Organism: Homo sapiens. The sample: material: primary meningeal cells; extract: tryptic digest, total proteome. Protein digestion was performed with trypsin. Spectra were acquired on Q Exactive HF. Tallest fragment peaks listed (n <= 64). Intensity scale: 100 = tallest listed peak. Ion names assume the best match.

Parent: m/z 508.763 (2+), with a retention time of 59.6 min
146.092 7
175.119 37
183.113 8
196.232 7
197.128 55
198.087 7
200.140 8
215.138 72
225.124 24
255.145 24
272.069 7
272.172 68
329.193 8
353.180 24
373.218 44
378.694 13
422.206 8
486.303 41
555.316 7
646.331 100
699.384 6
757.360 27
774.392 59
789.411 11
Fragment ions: {"y1": 175.119, "y2": 272.172, "y3": 373.218, "y4": 486.303, "y5": 646.331, "y6": 774.392, "y2-17": 255.145, "y6-17": 757.360, "y6-18^2": 378.694, "b2-18": 225.124, "b3-18": 353.180, "a2": 215.138}
Proposed sequence: ELQC[Carbamidomethyl]LTPR (0.99)
PTMs: carbamidomethylation on C4
Elemental formula: C42H73N13O14S
Share of listed intensity explained: 79%
Neutral mass: 1015.511 Da